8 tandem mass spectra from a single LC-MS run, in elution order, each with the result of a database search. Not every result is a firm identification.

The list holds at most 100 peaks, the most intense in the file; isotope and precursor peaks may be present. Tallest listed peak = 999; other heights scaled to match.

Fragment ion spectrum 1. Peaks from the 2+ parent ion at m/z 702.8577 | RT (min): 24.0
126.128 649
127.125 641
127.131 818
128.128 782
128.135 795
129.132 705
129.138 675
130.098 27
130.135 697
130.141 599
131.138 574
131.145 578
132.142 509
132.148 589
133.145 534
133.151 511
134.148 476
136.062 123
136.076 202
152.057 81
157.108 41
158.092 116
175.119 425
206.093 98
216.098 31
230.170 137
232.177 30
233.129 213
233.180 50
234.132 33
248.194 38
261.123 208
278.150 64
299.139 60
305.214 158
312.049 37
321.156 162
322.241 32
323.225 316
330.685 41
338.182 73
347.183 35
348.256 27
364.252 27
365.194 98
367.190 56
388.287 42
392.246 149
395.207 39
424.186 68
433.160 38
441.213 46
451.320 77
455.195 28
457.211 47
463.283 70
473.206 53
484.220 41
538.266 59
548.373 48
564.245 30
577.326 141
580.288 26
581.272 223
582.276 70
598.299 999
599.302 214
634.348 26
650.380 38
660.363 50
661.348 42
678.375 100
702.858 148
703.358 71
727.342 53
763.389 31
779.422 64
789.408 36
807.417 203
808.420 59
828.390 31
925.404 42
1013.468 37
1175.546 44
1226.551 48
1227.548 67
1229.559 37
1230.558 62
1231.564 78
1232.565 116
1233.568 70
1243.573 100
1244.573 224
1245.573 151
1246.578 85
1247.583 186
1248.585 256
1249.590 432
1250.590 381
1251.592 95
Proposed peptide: [+304.2071]-SANTEPYYR
Probability correct: 99%
Order taken from the database: P6-Y7
Labelled peaks: 126.128 (tag reporter), 127.125 (tag reporter), 127.131 (tag reporter), 128.128 (tag reporter), 128.135 (tag reporter), 129.132 (tag reporter), 129.138 (tag reporter), 130.135 (tag reporter), 130.141 (tag reporter), 131.138 (tag reporter), 131.145 (tag reporter), 132.142 (tag reporter), 132.148 (tag reporter), 133.145 (tag reporter), 133.151 (tag reporter), 134.148 (tag reporter), 136.076 (Y immonium), 157.108 (y1-H2O), 158.092 (y1-NH3), 175.119 (y1), 305.214 (intact tag), 321.156 (y2-NH3), 338.182 (y2), 364.252 (a1), 392.246 (b1), 424.186 (internal-PYY), 463.283 (b2), 484.220 (y3-NH3), 577.326 (b3), 580.288 (y4-H2O), 581.272 (y4-NH3), 582.276 (y4-NH3 13C), 598.299 (y4), 599.302 (y4 13C), 650.380 (a4), 660.363 (b4-H2O), 661.348 (b4-NH3), 678.375 (b4), 702.858 (precursor++), 703.358 (precursor++ 13C), 727.342 (y5), 779.422 (a5), 789.408 (b5-H2O), 807.417 (b5), 808.420 (b5 13C), 828.390 (y6), 925.404 (y7-NH3), 1013.468 (y8)

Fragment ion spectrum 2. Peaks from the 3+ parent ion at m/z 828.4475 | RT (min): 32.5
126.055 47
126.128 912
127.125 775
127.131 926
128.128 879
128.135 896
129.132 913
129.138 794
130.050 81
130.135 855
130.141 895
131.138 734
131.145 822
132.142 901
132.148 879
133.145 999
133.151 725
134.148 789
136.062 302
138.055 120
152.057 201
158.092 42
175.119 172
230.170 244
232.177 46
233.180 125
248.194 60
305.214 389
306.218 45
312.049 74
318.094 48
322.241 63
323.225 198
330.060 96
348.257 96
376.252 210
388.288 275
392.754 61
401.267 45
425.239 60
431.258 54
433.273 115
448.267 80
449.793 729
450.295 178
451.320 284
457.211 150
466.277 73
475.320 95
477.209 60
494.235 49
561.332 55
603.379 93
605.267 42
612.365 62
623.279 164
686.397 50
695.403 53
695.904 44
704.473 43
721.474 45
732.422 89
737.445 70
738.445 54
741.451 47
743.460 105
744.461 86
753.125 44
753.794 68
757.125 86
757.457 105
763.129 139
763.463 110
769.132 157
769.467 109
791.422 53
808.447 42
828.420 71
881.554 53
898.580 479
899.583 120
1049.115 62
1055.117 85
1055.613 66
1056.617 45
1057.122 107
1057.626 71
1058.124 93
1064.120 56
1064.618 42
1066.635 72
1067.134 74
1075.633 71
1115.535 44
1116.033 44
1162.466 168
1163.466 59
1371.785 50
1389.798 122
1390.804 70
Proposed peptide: [+304.2071]-AVQEK[+304.2071]S[+79.9663]SS[+79.9663]PPPRK[+304.2071]
Probability correct: 80%
Alternatives: [+304.2071]-AVQEK[+304.2071]S[+79.9663]S[+79.9663]SPPPRK[+304.2071] 10%; [+304.2071]-AVQEK[+304.2071]SS[+79.9663]S[+79.9663]PPPRK[+304.2071] 5%
These differ only in where the modification sits.
Labelled peaks for the leading candidate: 126.128 (tag reporter), 127.125 (tag reporter), 127.131 (tag reporter), 128.128 (tag reporter), 128.135 (tag reporter), 129.132 (tag reporter), 129.138 (tag reporter), 130.135 (tag reporter), 130.141 (tag reporter), 131.138 (tag reporter), 131.145 (tag reporter), 132.142 (tag reporter), 132.148 (tag reporter), 133.145 (tag reporter), 133.151 (tag reporter), 134.148 (tag reporter), 305.214 (intact tag), 306.218 (intact tag 13C), 348.257 (a1), 376.252 (b1), 392.754 (y4-NH3++), 401.267 (y4++), 448.267 (internal-PPPR), 449.793 (y5++), 450.295 (y5++ 13C), 451.320 (y1), 475.320 (b2), 603.379 (b3), 704.473 (y3), 732.422 (b4), 881.554 (y5-NH3), 898.580 (y5), 899.583 (y5 13C)

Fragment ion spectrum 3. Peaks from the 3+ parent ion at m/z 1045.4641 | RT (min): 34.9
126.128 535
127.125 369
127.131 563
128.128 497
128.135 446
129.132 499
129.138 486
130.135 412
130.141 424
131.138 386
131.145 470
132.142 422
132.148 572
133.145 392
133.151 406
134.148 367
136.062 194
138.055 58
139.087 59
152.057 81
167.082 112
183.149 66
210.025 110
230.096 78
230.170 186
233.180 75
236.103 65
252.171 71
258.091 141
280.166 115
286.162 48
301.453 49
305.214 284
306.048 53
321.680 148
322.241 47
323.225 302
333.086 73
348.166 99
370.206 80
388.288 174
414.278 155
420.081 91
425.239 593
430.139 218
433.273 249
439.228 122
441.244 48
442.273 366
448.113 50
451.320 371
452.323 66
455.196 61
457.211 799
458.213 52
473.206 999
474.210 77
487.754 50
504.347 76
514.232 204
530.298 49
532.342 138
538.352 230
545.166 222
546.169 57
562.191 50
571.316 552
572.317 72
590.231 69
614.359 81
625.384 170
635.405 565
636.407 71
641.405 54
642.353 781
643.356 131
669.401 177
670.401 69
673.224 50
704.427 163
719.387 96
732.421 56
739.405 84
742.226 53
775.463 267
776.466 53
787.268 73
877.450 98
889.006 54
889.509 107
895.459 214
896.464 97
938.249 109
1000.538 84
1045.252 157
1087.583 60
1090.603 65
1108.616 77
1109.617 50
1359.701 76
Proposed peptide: [+304.2071]-HEAPSS[+79.9663]PLSGQPC[+57.0215]GDDQNAS[+79.9663]PSK[+304.2071]
Probability correct: 85%
Alternatives: [+304.2071]-HEAPS[+79.9663]SPLSGQPC[+57.0215]GDDQNAS[+79.9663]PSK[+304.2071] 10%
These differ only in where the modification sits.
Order taken from the database: S5-S20
Labelled peaks for the leading candidate: 126.128 (tag reporter), 127.125 (tag reporter), 127.131 (tag reporter), 128.128 (tag reporter), 128.135 (tag reporter), 129.132 (tag reporter), 129.138 (tag reporter), 130.135 (tag reporter), 130.141 (tag reporter), 131.138 (tag reporter), 131.145 (tag reporter), 132.142 (tag reporter), 132.148 (tag reporter), 133.145 (tag reporter), 133.151 (tag reporter), 134.148 (tag reporter), 286.162 (b2++), 305.214 (intact tag), 321.680 (b3++), 333.086 (internal-C[+57.0215]GD), 370.206 (b4++), 414.278 (a1), 430.139 (internal-PC[+57.0215]GD), 442.273 (b1), 448.113 (internal-C[+57.0215]GDD), 451.320 (y1), 452.323 (y1 13C), 538.352 (y2), 545.166 (internal-PC[+57.0215]GDD), 546.169 (internal-PC[+57.0215]GDD 13C), 571.316 (b2), 572.317 (b2 13C), 614.359 (a3), 635.405 (y3), 636.407 (y3 13C), 642.353 (b3), 643.356 (b3 13C), 673.224 (internal-PC[+57.0215]GDDQ), 704.427 (y4-H3PO4), 739.405 (b4), 775.463 (y5-H3PO4), 776.466 (y5-H3PO4 13C), 889.509 (y6-H3PO4), 895.459 (b6-H3PO4), 896.464 (b6-H3PO4 13C)

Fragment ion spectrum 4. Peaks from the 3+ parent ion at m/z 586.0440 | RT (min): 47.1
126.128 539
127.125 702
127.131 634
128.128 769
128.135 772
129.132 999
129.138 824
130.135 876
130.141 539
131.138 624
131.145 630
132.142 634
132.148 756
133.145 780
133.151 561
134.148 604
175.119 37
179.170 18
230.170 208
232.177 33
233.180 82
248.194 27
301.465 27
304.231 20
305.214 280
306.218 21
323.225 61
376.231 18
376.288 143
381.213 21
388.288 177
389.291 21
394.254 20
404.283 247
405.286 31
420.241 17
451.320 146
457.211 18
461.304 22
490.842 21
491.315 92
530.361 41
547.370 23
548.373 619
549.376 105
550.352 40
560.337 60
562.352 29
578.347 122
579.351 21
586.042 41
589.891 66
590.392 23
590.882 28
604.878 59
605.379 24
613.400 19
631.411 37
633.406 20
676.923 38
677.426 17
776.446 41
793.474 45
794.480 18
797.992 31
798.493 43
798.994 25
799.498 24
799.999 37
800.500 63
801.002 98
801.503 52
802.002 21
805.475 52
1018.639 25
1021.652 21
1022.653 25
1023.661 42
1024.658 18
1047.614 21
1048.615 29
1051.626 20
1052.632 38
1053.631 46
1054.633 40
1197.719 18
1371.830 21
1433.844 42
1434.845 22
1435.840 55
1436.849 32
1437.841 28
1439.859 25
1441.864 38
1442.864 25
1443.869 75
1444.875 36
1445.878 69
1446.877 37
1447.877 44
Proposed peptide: [+304.2071]-VSSPTK[+304.2071]PK[+304.2071]
Probability correct: 99%
Order taken from the database: P4-T5
Labelled peaks: 126.128 (tag reporter), 127.125 (tag reporter), 127.131 (tag reporter), 128.128 (tag reporter), 128.135 (tag reporter), 129.132 (tag reporter), 129.138 (tag reporter), 130.135 (tag reporter), 130.141 (tag reporter), 131.138 (tag reporter), 131.145 (tag reporter), 132.142 (tag reporter), 132.148 (tag reporter), 133.145 (tag reporter), 133.151 (tag reporter), 134.148 (tag reporter), 305.214 (intact tag), 306.218 (intact tag 13C), 376.288 (a1), 404.283 (b1), 405.286 (b1 13C), 451.320 (y1), 490.842 (y3++), 491.315 (b2), 530.361 (y2-H2O), 548.373 (y2), 549.376 (y2 13C), 550.352 (a3), 560.337 (b3-H2O), 578.347 (b3), 579.351 (b3 13C), 586.042 (precursor+++), 589.891 (y5++), 590.392 (y5++ 13C), 604.878 (b6++), 605.379 (b6++ 13C), 613.400 (internal-PTK[+304.2071]-H2O), 631.411 (internal-PTK[+304.2071]), 633.406 (y6++), 676.923 (y7++), 677.426 (y7++ 13C), 776.446 (b5)

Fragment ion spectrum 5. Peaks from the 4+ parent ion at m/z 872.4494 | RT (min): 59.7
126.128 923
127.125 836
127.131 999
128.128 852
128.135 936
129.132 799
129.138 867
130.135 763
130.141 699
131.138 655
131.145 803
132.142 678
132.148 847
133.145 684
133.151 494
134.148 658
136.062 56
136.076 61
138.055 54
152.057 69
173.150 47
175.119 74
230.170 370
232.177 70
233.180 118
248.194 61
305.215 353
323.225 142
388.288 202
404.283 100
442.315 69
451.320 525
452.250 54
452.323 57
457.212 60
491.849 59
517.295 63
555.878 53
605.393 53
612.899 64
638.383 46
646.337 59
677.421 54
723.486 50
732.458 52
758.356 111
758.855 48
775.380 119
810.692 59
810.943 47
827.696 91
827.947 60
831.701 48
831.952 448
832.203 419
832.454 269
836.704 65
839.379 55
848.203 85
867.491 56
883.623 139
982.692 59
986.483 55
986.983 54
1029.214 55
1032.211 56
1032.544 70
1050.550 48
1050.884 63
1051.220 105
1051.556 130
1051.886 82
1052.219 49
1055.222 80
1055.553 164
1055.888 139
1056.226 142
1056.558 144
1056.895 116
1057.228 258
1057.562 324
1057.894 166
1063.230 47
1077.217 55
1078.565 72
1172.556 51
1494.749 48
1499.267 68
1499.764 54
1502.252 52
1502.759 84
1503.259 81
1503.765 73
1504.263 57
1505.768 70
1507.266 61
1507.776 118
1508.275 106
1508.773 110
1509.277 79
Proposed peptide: [+304.2071]-M[+15.9949]EEES[+79.9663]QSQGRDLTLEENQVK[+304.2071]K[+304.2071]
Probability correct: 65%
Alternatives: [+304.2071]-M[+15.9949]EEESQS[+79.9663]QGRDLTLEENQVK[+304.2071]K[+304.2071] 25%
These differ only in where the modification sits.
Labelled peaks for the leading candidate: 126.128 (tag reporter), 127.125 (tag reporter), 127.131 (tag reporter), 128.128 (tag reporter), 128.135 (tag reporter), 129.132 (tag reporter), 129.138 (tag reporter), 130.135 (tag reporter), 130.141 (tag reporter), 131.138 (tag reporter), 131.145 (tag reporter), 132.142 (tag reporter), 132.148 (tag reporter), 133.145 (tag reporter), 133.151 (tag reporter), 134.148 (tag reporter), 305.215 (intact tag), 442.315 (y2++), 451.320 (y1), 452.250 (b1), 452.323 (y1 13C), 491.849 (y3++), 517.295 (b2-CH4SO), 555.878 (y4++), 612.899 (y5++), 646.337 (b3-CH4SO), 677.421 (y6++), 775.380 (b4-CH4SO), 839.379 (b4), 883.623 (y2), 982.692 (y3)

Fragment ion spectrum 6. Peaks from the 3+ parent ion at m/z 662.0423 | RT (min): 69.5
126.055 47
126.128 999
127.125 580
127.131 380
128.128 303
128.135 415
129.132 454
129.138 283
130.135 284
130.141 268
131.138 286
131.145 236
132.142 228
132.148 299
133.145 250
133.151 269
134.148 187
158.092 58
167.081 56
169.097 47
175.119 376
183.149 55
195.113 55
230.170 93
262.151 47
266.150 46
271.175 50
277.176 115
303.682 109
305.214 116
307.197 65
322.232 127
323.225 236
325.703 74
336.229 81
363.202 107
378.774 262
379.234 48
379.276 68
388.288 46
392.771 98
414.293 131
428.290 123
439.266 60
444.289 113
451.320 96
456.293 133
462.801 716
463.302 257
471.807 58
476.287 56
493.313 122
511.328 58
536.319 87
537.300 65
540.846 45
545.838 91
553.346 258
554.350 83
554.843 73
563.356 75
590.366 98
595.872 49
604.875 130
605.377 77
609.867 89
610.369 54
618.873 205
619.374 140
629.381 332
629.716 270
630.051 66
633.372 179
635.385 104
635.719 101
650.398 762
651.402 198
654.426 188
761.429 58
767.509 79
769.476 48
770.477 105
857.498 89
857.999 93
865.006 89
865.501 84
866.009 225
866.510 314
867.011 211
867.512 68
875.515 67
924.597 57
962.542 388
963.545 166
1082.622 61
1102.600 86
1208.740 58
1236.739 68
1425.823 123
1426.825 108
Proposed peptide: [+304.2071]-RPLIAS[+79.9663]PSQPPPALR
Probability correct: 99%
Order taken from the database: R1-L3, P7-Q9, P12-L14
Labelled peaks: 126.128 (tag reporter), 127.125 (tag reporter), 127.131 (tag reporter), 128.128 (tag reporter), 128.135 (tag reporter), 129.132 (tag reporter), 129.138 (tag reporter), 130.135 (tag reporter), 130.141 (tag reporter), 131.138 (tag reporter), 131.145 (tag reporter), 132.142 (tag reporter), 132.148 (tag reporter), 133.145 (tag reporter), 133.151 (tag reporter), 134.148 (tag reporter), 158.092 (y1-NH3), 169.097 (internal-PA), 175.119 (y1), 195.113 (internal-PP), 266.150 (internal-PPA), 271.175 (y2-NH3), 277.176 (y5++), 305.214 (intact tag), 325.703 (y6++), 336.229 (b3++), 363.202 (internal-PPPA), 379.234 (internal-PPAL), 392.771 (b4++), 428.290 (b5++), 439.266 (y4-NH3), 456.293 (y4), 462.801 (b6-H3PO4++), 463.302 (b6-H3PO4++ 13C), 476.287 (internal-PPPAL), 511.328 (b7-H3PO4++), 536.319 (y5-NH3), 553.346 (y5), 554.350 (y5 13C), 554.843 (b8-H3PO4++), 618.873 (b9-H3PO4++), 619.374 (b9-H3PO4++ 13C), 629.381 (precursor-H3PO4+++), 629.716 (precursor-H3PO4+++ 13C), 630.051 (precursor-H3PO4+++ 13C2), 633.372 (y6-NH3), 650.398 (y6), 651.402 (y6 13C), 654.426 (b3-NH3), 761.429 (y7-NH3), 767.509 (b4-NH3), 924.597 (b6-H3PO4), 962.542 (y9), 963.545 (y9 13C), 1102.600 (b7-NH3), 1236.739 (b9-H3PO4), 1425.823 (y14-H3PO4), 1426.825 (y14-H3PO4 13C)

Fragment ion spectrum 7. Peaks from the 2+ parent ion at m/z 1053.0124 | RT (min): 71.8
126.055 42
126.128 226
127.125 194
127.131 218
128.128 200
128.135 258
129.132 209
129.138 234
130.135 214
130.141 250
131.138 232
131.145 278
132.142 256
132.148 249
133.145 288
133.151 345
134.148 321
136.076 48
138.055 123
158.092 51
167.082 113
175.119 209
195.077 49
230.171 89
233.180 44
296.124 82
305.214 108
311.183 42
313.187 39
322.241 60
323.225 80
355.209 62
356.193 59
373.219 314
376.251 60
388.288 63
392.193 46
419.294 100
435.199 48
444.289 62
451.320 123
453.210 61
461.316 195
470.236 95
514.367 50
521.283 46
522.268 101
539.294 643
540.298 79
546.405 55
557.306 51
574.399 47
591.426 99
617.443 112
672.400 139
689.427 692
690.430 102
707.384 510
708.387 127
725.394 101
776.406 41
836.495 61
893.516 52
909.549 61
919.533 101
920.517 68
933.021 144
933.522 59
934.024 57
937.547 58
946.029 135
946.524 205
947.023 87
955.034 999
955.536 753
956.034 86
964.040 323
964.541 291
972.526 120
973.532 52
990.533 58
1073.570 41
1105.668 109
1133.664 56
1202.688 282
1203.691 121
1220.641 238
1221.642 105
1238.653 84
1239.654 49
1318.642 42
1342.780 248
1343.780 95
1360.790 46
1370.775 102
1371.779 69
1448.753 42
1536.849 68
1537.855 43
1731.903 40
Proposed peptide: [+304.2071]-RIDFTPVS[+79.9663]PAPS[+79.9663]PTR
Probability correct: 95%
Order taken from the database: P6-V7, S8-S12, P13-T14
Labelled peaks: 126.128 (tag reporter), 127.125 (tag reporter), 127.131 (tag reporter), 128.128 (tag reporter), 128.135 (tag reporter), 129.132 (tag reporter), 129.138 (tag reporter), 130.135 (tag reporter), 130.141 (tag reporter), 131.138 (tag reporter), 131.145 (tag reporter), 132.142 (tag reporter), 132.148 (tag reporter), 133.145 (tag reporter), 133.151 (tag reporter), 134.148 (tag reporter), 158.092 (y1-NH3), 175.119 (y1), 305.214 (intact tag), 355.209 (y3-H2O), 356.193 (y3-NH3), 373.219 (y3), 461.316 (b1), 539.294 (y5-H3PO4), 540.298 (y5-H3PO4 13C), 546.405 (a2), 574.399 (b2), 672.400 (b3-NH3), 689.427 (b3), 690.430 (b3 13C), 707.384 (y7-H3PO4), 708.387 (y7-H3PO4 13C), 836.495 (b4), 909.549 (a5), 919.533 (b5-H2O), 920.517 (b5-NH3), 937.547 (b5), 1105.668 (a7), 1133.664 (b7), 1202.688 (b8-H3PO4), 1203.691 (b8-H3PO4 13C), 1370.775 (b10-H3PO4), 1371.779 (b10-H3PO4 13C)

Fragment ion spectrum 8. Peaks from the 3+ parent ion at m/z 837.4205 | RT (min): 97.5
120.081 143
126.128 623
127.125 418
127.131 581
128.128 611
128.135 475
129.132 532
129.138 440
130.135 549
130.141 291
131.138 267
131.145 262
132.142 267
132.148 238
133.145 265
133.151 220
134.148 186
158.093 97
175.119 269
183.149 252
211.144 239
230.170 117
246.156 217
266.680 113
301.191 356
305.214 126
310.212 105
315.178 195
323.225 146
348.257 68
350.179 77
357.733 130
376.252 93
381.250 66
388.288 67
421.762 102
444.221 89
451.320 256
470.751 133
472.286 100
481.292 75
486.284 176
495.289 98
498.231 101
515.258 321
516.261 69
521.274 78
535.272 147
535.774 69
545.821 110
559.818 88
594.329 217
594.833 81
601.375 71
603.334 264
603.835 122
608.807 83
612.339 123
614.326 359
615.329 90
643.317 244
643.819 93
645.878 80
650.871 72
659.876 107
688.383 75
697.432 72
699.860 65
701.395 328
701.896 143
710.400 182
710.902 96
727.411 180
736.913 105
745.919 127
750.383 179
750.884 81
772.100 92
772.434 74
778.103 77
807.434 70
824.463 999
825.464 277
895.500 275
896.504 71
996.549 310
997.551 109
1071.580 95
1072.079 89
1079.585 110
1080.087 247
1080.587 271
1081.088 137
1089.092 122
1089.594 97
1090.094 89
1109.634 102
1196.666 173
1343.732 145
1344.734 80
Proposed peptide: [+304.2071]-ARS[+79.9663]IQEFSLTAPLVAES[+79.9663]AR
Probability correct: 99%
Order taken from the database: I4-Q5, S8-S17
Labelled peaks: 120.081 (F immonium), 126.128 (tag reporter), 127.125 (tag reporter), 127.131 (tag reporter), 128.128 (tag reporter), 128.135 (tag reporter), 129.132 (tag reporter), 129.138 (tag reporter), 130.135 (tag reporter), 130.141 (tag reporter), 131.138 (tag reporter), 131.145 (tag reporter), 132.142 (tag reporter), 132.148 (tag reporter), 133.145 (tag reporter), 133.151 (tag reporter), 134.148 (tag reporter), 158.093 (y1-NH3), 175.119 (y1), 183.149 (internal-PL-CO), 211.144 (internal-PL), 246.156 (y2), 266.680 (b2++), 301.191 (b3-H3PO4++), 305.214 (intact tag), 310.212 (internal-PLV), 315.178 (y3-H3PO4), 348.257 (a1), 350.179 (b3++), 357.733 (b4-H3PO4++), 376.252 (b1), 381.250 (internal-APLV), 421.762 (b5-H3PO4++), 444.221 (y4-H3PO4), 470.751 (b5++), 486.284 (b6-H3PO4++), 515.258 (y5-H3PO4), 516.261 (y5-H3PO4 13C), 535.272 (b6++), 535.774 (b6++ 13C), 559.818 (b7-H3PO4++), 601.375 (b3-H3PO4), 603.334 (b8-H3PO4++), 603.835 (b8-H3PO4++ 13C), 608.807 (b7++), 614.326 (y6-H3PO4), 615.329 (y6-H3PO4 13C), 643.317 (b8-H2O++), 643.819 (b8-H2O++ 13C), 659.876 (b9-H3PO4++), 699.860 (b9-H2O++), 710.400 (b10-H3PO4++), 710.902 (b10-H3PO4++ 13C), 727.411 (y7-H3PO4), 745.919 (b11-H3PO4++), 750.383 (b10-H2O++), 750.884 (b10-H2O++ 13C), 824.463 (y8-H3PO4), 825.464 (y8-H3PO4 13C), 895.500 (y9-H3PO4), 896.504 (y9-H3PO4 13C), 996.549 (y10-H3PO4), 997.551 (y10-H3PO4 13C), 1109.634 (y11-H3PO4), 1196.666 (y12-H3PO4), 1343.732 (y13-H3PO4), 1344.734 (y13-H3PO4 13C)

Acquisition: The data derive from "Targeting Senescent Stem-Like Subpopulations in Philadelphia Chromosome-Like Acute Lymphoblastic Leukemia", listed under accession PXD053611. The sample comes from Mus musculus. Sample conditions: run type: fraction series; material: leukemia cells from xenograft; health: CRLF2-rearranged Ph-like B-cell acute lymphoblastic leukemia; treatment: ruxolitinib in vivo; extract: TiO2 phosphopeptide enrichment; mixed channels: ruxolitinib 0, 3, 7, 28, 56 days in two xenograft models; fraction: 16. The digest was prepared with trypsin. The peptide ions were fragmented by HCD; the mass spectrometer was Q Exactive HF.